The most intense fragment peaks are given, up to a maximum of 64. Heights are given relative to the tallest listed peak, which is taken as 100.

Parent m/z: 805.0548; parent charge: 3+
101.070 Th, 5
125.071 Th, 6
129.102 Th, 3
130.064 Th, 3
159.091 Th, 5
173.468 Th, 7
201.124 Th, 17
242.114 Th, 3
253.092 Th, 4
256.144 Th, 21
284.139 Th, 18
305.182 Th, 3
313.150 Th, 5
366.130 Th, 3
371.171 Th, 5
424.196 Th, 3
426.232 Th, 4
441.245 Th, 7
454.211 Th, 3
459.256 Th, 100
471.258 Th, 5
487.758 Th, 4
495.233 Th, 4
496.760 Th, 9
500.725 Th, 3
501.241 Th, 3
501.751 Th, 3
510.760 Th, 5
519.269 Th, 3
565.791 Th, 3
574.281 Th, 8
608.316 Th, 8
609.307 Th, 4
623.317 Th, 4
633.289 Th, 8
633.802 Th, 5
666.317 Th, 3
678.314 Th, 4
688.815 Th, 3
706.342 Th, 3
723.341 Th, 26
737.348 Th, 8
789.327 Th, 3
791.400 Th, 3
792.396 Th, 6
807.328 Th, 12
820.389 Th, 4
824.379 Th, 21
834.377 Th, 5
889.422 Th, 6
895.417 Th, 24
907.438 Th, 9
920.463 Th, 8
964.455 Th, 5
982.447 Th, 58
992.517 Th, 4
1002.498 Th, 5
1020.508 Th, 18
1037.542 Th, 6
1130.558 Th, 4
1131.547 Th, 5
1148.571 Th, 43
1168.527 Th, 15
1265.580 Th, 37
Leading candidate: DIK[GG]HDPSLQPWSASYDPGSAK, probability 0.99
Modifications: a diglycine remnant of ubiquitin on K3 | Molecular formula: C106H157N29O36 | Calculated monoisotopic mass: 2412.1346 Da | Protein: Carbonic anhydrase 3 (Ca3, P16015) | Taxon: Mus musculus | Order not fixed by the main ion series: D1-K3, P17-G18, S19-K21
Identified fragments: y5 (459.256) | y10 (982.447) | b9 (1148.571) | y12 (1265.580) | b5 (723.341) | y9 (895.417) | y8 (824.379) | int PW-CO (256.144) | int PW (284.139) | b8 (1020.508) | a2 (201.124) | y11 (1168.527) | b7 (907.438) | y12 2+ (633.289) | b4 (608.316) | y7 (737.348) | y6 (574.281) | y5-H2O (441.245) | a6 (792.396) | b7-H2O (889.422) | Imm-W (159.091) | int PWS (371.171) | b9-NH3 (1131.547) | b8-H2O (1002.498) | b8 2+ (510.760) | Imm-Q (101.070) | int PGSA (313.150) | b3 (471.258) | int HD (253.092) | int K[GG]HD (495.233) | b9-H2O (1130.558) | a8 (992.517) | int PSLQ (426.232) | b10 2+ (623.317) | b6 (820.389) | int PGS (242.114) | b8-H2O 2+ (501.751) | y1-H2O (129.102) | y3 (305.182) | y13-NH3 2+ (688.815) | int SYD (366.130)

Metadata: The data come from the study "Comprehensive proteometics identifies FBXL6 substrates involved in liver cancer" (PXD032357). Biological source: Mus musculus. enzyme=trypsin. Mass spectrometer Orbitrap Fusion, fragmentation HCD.